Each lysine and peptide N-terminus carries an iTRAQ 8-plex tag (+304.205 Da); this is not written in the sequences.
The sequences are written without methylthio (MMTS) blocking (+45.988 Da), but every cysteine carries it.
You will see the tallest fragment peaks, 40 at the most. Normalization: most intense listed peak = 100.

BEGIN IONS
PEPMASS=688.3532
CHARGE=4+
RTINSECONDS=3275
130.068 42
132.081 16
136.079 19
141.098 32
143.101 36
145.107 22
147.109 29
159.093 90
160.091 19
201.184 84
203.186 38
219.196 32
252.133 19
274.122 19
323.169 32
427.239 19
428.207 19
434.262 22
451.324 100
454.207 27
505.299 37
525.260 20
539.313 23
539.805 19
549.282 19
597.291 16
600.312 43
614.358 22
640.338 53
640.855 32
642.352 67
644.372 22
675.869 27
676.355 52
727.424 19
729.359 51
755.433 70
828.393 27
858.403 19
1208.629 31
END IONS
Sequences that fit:
  EAHLPPGAMAAVGLSWEECK - 0.99
Modifications: only the fixed ones
Chemical formula: C107[13C]14H192N30[15N]2O34S3
Monoisotopic mass: 2749.3851 Da
Mass error: -0.5 ppm
Bond coverage: 12 of 19
Organism: Homo sapiens
Stretches of unproven order: P5-A8, V12-W16
Interpreted peaks: 159.093 W immonium, 252.133 internal PPG, 274.122 internal SW, 323.169 internal PPGA, 434.262 b1, 451.324 y1, 505.299 b2, 539.313 b8^2, 600.312 y2, 614.358 a3, 640.338 b10^2, 642.352 b3, 675.869 b11^2, 729.359 y3, 755.433 b4, 828.393 y12-18^2, 858.403 y4, 1208.629 b9

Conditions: Origin (species): Homo sapiens. Experimental condition: strain: Calu-3; material: cells. Digestion protease: trypsin. MS instrument: TripleTOF 5600.